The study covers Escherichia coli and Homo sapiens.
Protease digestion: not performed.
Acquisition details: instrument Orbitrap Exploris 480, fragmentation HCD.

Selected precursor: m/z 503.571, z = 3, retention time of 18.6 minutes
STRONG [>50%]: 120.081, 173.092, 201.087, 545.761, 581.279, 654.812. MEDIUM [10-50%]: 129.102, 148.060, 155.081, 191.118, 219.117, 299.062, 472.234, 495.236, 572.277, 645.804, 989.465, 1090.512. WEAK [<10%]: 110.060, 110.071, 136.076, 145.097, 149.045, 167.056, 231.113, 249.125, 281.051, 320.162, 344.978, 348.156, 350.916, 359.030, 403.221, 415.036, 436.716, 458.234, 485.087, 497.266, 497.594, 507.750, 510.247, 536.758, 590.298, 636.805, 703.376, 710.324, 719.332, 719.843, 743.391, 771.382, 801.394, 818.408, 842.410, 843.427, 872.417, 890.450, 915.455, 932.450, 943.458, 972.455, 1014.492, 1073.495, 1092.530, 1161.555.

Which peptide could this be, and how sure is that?
1. AEFATGNDRKEAAE (0.99)

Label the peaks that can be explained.
m/z 120.081: immonium F
m/z 148.060: y1
m/z 173.092: a2
m/z 201.087: b2
m/z 320.162: a3
m/z 348.156: b3
m/z 495.236: y9 2+
m/z 536.758: b10-H2O 2+
m/z 545.761: b10 2+
m/z 572.277: y11-H2O 2+
m/z 581.279: y11 2+
m/z 636.805: b12-H2O 2+
m/z 645.804: b12 2+
m/z 654.812: y12 2+
m/z 703.376: y6
m/z 710.324: y13-H2O 2+
m/z 719.332: y13 2+
m/z 818.408: y7
m/z 932.450: y8
m/z 972.455: y9-NH3
m/z 989.465: y9
m/z 1073.495: b10-NH3
m/z 1090.512: b10
m/z 1161.555: y11

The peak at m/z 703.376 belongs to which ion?
m/z 703.376 represents y6, namely the last 6 residues (RKEAAE), charge 1+.